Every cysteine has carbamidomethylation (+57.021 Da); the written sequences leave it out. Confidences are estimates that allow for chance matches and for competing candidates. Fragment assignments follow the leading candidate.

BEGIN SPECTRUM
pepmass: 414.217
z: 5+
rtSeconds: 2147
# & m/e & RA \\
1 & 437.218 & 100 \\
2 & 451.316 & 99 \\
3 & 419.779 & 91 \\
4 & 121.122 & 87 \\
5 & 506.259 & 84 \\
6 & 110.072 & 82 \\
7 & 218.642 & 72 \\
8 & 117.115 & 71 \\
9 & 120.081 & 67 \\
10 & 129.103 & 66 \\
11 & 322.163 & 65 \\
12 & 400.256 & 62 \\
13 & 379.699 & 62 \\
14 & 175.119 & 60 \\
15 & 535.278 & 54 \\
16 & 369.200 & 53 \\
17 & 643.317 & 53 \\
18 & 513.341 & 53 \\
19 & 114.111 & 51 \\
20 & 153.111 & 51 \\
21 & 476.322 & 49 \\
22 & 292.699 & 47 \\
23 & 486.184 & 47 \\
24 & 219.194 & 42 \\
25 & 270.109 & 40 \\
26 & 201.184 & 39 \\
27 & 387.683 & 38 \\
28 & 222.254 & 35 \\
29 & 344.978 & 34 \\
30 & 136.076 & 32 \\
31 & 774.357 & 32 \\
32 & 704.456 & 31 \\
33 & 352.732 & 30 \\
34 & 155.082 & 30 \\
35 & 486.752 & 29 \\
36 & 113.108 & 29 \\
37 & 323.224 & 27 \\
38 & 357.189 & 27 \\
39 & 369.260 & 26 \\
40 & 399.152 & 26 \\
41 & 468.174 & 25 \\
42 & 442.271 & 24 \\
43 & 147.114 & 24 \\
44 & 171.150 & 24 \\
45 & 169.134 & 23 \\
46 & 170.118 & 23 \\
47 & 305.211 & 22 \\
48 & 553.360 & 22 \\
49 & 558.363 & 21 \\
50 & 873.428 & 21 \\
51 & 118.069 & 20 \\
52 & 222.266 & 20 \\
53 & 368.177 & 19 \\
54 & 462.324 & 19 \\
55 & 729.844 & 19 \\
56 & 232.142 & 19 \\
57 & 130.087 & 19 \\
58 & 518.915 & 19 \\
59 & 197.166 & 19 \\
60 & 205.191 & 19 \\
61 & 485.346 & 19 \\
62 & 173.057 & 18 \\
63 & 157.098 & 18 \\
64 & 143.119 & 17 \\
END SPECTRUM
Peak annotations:
y1: 175.119
y2: 232.142
y3: 369.200
y4: 506.259
y5: 643.317
y5^2: 322.163
y6: 774.357
y6^2: 387.683
y7: 873.428
y7^2: 437.218
y8^2: 486.752
y9^2: 535.278
y9^3: 357.189
y14^3: 518.915
b4: 400.256
b5: 513.341
a5: 485.346
int. PGD: 270.109
int. VMH: 368.177
int. PGDE: 399.152
int. PGDES: 486.184
immonium H: 110.072
Top candidate: KLTGLPGDESPVVMHHHGR
Probability: 0.99
Mods: none | Formula: C89H143N29O26S | Theoretical neutral mass: 2066.0480 Da | Taxon: Homo sapiens | Neutral mass: 2066.049 Da | Stretches of unproven order: K1-G4, P6-S10

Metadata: Organism of origin: Homo sapiens. The sample: material: kidney tissue; method: LC-MS/MS, Q Exactive HF. Digestion protease: trypsin. Fragmentation technique: HCD.